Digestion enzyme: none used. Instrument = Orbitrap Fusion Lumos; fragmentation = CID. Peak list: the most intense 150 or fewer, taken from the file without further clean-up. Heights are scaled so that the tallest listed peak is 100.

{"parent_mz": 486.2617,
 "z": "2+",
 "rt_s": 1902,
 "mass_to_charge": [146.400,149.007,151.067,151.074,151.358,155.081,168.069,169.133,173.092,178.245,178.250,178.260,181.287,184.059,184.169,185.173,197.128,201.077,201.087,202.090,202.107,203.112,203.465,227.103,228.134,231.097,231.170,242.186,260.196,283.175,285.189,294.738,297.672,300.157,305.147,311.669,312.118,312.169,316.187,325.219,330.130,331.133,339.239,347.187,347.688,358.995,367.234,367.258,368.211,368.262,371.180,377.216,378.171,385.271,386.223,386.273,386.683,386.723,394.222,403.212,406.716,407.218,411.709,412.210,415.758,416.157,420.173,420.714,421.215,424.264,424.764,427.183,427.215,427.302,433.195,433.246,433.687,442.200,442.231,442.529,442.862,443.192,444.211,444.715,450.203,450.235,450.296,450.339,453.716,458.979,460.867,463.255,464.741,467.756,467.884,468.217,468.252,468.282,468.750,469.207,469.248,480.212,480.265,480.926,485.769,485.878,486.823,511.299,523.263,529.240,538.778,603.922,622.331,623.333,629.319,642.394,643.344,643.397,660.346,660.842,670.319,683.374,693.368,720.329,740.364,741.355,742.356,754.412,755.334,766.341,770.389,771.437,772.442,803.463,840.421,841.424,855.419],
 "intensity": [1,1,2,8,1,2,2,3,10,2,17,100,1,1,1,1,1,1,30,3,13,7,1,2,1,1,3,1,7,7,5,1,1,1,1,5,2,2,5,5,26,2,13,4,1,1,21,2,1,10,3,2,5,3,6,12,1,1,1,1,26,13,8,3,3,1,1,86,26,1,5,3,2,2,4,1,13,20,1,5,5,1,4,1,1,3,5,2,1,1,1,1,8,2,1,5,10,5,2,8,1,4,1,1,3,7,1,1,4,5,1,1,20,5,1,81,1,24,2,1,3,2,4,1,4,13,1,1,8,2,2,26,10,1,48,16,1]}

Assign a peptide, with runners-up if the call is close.
1. AEEPSRAVL - very high, 99%

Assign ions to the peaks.
231.17 is y2 | 642.39 is y6 | 771.44 is y7 | 386.22 is y7++ | 201.09 is b2 | 330.13 is b3 | 427.18 is b4 | 670.32 is b6 | 741.36 is b7 | 371.18 is b7++ | 840.42 is b8 | 420.71 is b8++ | 754.41 is y7-NH3 | 377.22 is y7-H2O++ | 442.23 is y8-NH3++ | 312.12 is b3-H2O | 411.71 is b8-H2O++ | 173.09 is a2 | 227.10 is int EP | 511.30 is int PSRAV | 202.09 is b2 13C | 331.13 is b3 13C | 386.72 is y7++ 13C | 412.21 is b8-H2O++ 13C | 421.22 is b8++ 13C | 643.40 is y6 13C | 742.36 is b7 13C | 772.44 is y7 13C | 841.42 is b8 13C